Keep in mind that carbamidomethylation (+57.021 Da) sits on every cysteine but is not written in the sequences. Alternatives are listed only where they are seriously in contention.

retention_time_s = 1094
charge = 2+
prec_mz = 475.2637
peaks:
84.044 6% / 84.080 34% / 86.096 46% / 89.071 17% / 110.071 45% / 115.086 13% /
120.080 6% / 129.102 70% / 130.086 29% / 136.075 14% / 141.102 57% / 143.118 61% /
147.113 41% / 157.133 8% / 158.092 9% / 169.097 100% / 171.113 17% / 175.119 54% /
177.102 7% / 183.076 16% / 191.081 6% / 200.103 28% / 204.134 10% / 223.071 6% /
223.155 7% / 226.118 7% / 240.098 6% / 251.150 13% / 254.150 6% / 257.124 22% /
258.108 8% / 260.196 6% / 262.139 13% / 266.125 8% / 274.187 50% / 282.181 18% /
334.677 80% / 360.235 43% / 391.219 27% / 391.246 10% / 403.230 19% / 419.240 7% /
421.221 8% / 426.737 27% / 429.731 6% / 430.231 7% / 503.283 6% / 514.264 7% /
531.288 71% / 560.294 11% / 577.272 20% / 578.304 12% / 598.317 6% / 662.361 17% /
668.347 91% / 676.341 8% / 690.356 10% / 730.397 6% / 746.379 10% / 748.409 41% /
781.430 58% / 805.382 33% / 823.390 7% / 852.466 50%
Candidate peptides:
  PALHQEVR, probability 0.99
Calculated mass: 948.5141 Da
Error: -1.3 ppm
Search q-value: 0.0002
Fragment annotation:
immonium E-H2O	84.044
immonium L/I	86.096
immonium H	110.071
a2	141.102
y1-NH3	158.092
b2	169.097
y1	175.119
internal LH-CO	223.155
internal QE-H2O	240.098
internal LH	251.150
internal QE	258.108
internal HQ	266.125
y2	274.187
b3	282.181
y5 2+	334.677
y6 2+	391.219
a4	391.246
y3	403.230
b4	419.240
y7 2+	426.737
y4-NH3	514.264
y4	531.288
y5	668.347
b6	676.341
y6	781.430
y7	852.466

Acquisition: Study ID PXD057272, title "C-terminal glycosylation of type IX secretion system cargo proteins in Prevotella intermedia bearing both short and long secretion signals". The sample derives from Prevotella intermedia ATCC 25611 = DSM 20706. The sample: strain: ATCC 25611; medium: brain-heart infusion and tryptic soy broth with hemin, vitamin K and cysteine; time: 24 h growth. Proteins were digested with trypsin. Acquired on Orbitrap Fusion Lumos.